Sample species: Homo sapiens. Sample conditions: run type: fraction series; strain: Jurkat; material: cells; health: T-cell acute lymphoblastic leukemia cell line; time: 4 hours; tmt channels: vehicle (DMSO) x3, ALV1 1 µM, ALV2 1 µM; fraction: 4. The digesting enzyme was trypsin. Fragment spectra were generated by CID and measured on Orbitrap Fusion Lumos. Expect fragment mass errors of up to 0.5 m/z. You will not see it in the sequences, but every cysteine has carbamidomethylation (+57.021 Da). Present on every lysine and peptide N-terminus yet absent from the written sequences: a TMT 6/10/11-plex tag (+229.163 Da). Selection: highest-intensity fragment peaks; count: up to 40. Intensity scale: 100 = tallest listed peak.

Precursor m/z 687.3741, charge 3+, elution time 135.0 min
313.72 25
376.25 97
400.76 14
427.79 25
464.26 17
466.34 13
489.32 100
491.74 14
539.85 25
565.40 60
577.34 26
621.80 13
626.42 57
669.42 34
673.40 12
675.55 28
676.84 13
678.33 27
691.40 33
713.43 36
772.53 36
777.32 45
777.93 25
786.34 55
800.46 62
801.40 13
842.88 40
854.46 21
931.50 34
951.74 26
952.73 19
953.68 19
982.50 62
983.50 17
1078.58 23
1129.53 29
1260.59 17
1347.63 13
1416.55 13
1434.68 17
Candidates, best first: {"SFINYQFMSSHIK": "secure, 99%"}
PTMs: only the fixed ones
Molecular formula: C90[13C]8H148N20[15N]2O24S
Theoretical neutral mass: 2059.0967 Da
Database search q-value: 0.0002
Order not shown by the fragments: S1-F2
Peak annotations:
313.72 25 y3++
376.25 97 y1
400.76 14 y5++
427.79 25 b5++
464.26 17 b2
466.34 13 y6++
489.32 100 y2
491.74 14 b6++
539.85 25 y7++
565.40 60 b7++
577.34 26 b3
621.80 13 b8-H2O++
626.42 57 y3
669.42 34 ?
673.40 12 b4-H2O
675.55 28 ?
676.84 13 y9-NH3++ or y9-H2O++
678.33 27 ?
691.40 33 b4
713.43 36 y4
772.53 36 ?
777.32 45 b11-H2O++
777.93 25 ?
786.34 55 b11++
800.46 62 y5
801.40 13 y5 M+1
842.88 40 b12++
854.46 21 b5
931.50 34 y6
951.74 26 ?
952.73 19 ?
953.68 19 ?
982.50 62 b6
983.50 17 b6 M+1
1078.58 23 y7
1129.53 29 b7
1260.59 17 b8
1347.63 13 b9
1416.55 13 ?
1434.68 17 b10